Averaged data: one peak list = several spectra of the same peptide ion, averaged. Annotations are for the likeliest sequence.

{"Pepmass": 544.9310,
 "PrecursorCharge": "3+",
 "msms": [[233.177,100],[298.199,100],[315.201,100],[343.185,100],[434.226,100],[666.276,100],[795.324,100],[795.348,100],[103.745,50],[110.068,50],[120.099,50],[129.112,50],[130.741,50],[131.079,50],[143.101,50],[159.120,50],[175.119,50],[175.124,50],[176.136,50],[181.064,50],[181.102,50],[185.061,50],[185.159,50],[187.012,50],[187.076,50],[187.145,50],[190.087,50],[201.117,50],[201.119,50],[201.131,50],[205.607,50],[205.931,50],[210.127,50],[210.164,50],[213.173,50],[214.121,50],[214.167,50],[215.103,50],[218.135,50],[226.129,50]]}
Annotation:
- 666.276: y6
- 795.324: y7 +E
- 343.185: b4
- 315.201: a4
Top candidate: VSGVPAVDLEDGEMKS, tentative

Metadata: The sample was prepared from Zea mays. The technique used to fragment the peptides was CID.